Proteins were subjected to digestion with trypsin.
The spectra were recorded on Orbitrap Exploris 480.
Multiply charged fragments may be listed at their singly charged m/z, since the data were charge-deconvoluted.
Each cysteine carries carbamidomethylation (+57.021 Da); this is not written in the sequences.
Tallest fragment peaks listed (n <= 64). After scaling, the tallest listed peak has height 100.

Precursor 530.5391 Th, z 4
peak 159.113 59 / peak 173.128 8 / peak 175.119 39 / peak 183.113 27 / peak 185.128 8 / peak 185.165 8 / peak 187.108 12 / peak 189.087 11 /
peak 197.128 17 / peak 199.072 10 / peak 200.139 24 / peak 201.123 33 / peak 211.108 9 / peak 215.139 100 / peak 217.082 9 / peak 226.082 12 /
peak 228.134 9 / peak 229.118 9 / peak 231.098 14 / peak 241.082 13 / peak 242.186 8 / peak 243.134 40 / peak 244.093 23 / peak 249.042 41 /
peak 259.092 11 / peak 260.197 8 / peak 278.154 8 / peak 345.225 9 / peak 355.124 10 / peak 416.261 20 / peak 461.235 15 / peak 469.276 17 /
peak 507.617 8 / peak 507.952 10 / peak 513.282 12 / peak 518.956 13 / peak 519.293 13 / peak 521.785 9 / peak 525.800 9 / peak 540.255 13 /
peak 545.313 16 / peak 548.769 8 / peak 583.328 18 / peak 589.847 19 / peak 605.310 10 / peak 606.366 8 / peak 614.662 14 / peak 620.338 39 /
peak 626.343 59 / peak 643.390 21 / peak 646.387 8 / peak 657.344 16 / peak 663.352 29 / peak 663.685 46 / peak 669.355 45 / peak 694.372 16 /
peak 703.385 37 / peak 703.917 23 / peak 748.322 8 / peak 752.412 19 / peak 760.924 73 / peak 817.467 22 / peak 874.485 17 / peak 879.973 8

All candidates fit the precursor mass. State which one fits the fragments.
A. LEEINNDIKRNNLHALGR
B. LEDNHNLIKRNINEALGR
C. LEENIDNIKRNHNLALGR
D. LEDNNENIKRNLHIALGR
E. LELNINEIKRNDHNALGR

C, that is, LEENIDNIKRNHNLALGR. A count of matched b and y ions gives 13 for A, 8 for B, 17 for C, 6 for D and 6 for E.

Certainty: confident
Peak labels: y1 175.119; int. LA 185.128; int. NI-CO 200.139; int. ID-CO 201.123; a2 215.139; int. EN-H2O 226.082; int. NI 228.134; int. ID 229.118; int. EE-CO 231.098; int. EE-H2O 241.082; int. IK 242.186; b2 243.134; int. EN 244.093; int. EE 259.092; y3 345.225; y4 416.261; y12+++ 469.276; y13+++ 507.617; y13+++ isotope 507.952; y9++ 525.800; y14+++ 545.313; y15+++ 583.328; y10++ 589.847; y16+++ 626.343; y6 643.390; y11++ 646.387; y17+++ 669.355; y13-NH3++ 752.412; y13++ 760.924; y14++ 817.467; y15++ 874.485